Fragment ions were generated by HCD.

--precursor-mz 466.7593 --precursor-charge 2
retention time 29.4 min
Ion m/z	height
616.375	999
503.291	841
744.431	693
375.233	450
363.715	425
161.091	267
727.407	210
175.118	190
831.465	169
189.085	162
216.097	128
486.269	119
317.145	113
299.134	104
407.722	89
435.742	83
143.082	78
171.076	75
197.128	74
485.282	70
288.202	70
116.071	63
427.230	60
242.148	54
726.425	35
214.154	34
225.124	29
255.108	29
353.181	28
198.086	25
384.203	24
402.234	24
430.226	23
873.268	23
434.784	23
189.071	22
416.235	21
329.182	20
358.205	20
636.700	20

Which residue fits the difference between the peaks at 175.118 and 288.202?
The gap equals 113.084 and corresponds to leucine or isoleucine (L/I), which has a residue mass of 113.084.

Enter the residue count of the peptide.
The peptide has 8 residues.

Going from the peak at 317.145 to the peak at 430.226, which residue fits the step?
The difference is 113.081, which corresponds to leucine or isoleucine (L/I), residue mass 113.084.

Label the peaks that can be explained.
mz,ion
175.118,y1 +R
288.202,y2 +I
375.233,y3 +S
503.291,y4 +Q
616.375,y5 +I
744.431,y6 +Q
831.465,y7 +S
416.235,y7²⁺
189.085,b2 +TS
317.145,b3 +Q
430.226,b4 +I
358.205,y3-NH3
485.282,y4-H2O
486.269,y4-NH3
726.425,y6-H2O
727.407,y6-NH3
363.715,y6-H2O²⁺
407.722,y7-NH3²⁺
171.076,b2-H2O
299.134,b3-H2O
161.091,a2
402.234,a4
198.086,int. SQ-H2O
214.154,int. QI-CO
216.097,int. SQ
242.148,int. QI
329.182,int. SQI

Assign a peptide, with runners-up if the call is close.
1) TSQIQSIR (confidence 99%)

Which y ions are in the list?
y1, y2, y3, y4, y5, y6 and y7.

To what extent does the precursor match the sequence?
From the calculated m/z, 466.7616, an error of -5.0 ppm follows.

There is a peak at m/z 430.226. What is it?
m/z: 430.226 | Ion: b4 | Description: the first 4 residues (TSQI), charge 1+

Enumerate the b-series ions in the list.
b2, b3 and b4.